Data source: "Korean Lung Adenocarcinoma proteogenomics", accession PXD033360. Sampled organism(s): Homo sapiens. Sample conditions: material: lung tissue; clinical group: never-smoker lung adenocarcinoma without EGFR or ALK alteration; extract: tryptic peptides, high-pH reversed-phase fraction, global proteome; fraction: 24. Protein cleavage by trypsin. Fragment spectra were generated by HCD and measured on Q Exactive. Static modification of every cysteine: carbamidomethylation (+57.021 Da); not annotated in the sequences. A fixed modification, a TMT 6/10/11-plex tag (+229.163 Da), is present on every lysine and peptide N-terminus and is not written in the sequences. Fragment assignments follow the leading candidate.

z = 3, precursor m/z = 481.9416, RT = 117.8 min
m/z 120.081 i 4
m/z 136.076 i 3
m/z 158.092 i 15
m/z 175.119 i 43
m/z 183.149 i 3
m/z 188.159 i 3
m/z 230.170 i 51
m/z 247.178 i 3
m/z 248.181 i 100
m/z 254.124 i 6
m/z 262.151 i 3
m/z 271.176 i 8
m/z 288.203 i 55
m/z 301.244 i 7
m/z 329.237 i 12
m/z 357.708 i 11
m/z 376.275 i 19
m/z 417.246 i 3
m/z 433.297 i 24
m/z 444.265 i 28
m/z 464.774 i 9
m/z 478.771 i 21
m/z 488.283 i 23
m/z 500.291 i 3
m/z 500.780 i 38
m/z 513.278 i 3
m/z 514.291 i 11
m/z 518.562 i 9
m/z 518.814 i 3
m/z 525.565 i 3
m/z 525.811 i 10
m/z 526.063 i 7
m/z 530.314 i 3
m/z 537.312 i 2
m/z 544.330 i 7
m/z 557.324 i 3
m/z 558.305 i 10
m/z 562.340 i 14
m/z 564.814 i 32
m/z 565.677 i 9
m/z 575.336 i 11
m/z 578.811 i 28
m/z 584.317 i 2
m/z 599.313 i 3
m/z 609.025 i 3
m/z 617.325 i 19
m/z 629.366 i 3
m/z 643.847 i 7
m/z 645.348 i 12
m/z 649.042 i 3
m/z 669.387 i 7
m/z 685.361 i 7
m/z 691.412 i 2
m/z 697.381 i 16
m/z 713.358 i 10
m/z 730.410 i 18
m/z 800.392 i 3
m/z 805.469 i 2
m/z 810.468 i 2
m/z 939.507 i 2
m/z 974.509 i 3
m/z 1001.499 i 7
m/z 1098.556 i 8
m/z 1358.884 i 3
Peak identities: 175.119 (y1), 288.203 (y2), 417.246 (y3), 488.283 (y4), 617.325 (y5), 730.410 (y6), 500.780 (y9++), 329.237 (b1), 444.265 (b2), 558.305 (b4), 357.708 (b5++), 478.771 (b7++), 514.291 (b8++), 578.811 (b9++), 158.092 (y1-NH3), 271.176 (y2-NH3), 599.313 (y5-H2O), 1098.556 (y10-NH3), 697.381 (b5-NH3), 810.468 (b6-NH3), 939.507 (b7-NH3), 301.244 (a1), 530.314 (a4), 230.170 (cleaved tag)
Candidates:
#1 VDGGRLEAELR: 0.99
Modifications: only the fixed ones | Molecular formula: C58[13C]4H107N18[15N]O20 | Theoretical neutral mass: 1442.8044 Da | Precursor mass error: -1.0 ppm | Share of listed intensity explained: 54% | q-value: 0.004 | Source protein: Keratin, type II cytoskeletal 7 (KRT7, P08729) | Location: 157-167 | Protein's organism: Homo sapiens | Precursor neutral mass: 1442.803 Da | Cleavage: one end was not made by the enzyme